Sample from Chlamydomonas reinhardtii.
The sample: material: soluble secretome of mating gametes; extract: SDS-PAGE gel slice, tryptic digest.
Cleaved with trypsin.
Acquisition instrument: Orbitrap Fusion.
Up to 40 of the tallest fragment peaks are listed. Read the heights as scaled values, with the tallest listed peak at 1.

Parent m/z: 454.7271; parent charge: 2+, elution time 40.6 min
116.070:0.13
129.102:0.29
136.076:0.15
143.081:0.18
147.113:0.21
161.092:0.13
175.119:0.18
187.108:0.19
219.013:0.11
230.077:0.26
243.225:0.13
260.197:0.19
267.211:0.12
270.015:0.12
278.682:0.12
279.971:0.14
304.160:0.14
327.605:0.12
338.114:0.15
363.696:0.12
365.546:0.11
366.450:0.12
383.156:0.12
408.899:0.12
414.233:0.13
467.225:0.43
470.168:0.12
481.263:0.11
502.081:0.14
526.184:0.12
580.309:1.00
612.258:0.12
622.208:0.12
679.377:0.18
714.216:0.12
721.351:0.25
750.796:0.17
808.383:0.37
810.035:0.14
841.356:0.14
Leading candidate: GGDVLYER (prob. 99%)
Modified residues: none
Chemical formula: C39H61N11O14
Mass error: -0.3 ppm
Bond coverage: 5 of 7
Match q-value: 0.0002
Species: Chlamydomonas reinhardtii
Fragment annotation:
116.070:0.13 <?>
129.102:0.29 <?>
136.076:0.15 <Y immonium>
143.081:0.18 <?>
147.113:0.21 <?>
161.092:0.13 <?>
175.119:0.18 <y1>
187.108:0.19 <?>
219.013:0.11 <?>
230.077:0.26 <b3>
243.225:0.13 <?>
260.197:0.19 <?>
267.211:0.12 <?>
270.015:0.12 <?>
278.682:0.12 <?>
279.971:0.14 <?>
304.160:0.14 <y2>
327.605:0.12 <?>
338.114:0.15 <?>
363.696:0.12 <?>
365.546:0.11 <?>
366.450:0.12 <?>
383.156:0.12 <?>
408.899:0.12 <?>
414.233:0.13 <?>
467.225:0.43 <y3>
470.168:0.12 <?>
481.263:0.11 <?>
502.081:0.14 <?>
526.184:0.12 <?>
580.309:1.00 <y4>
612.258:0.12 <?>
622.208:0.12 <?>
679.377:0.18 <y5>
714.216:0.12 <?>
721.351:0.25 <?>
750.796:0.17 <?>
808.383:0.37 <?>
810.035:0.14 <?>
841.356:0.14 <?>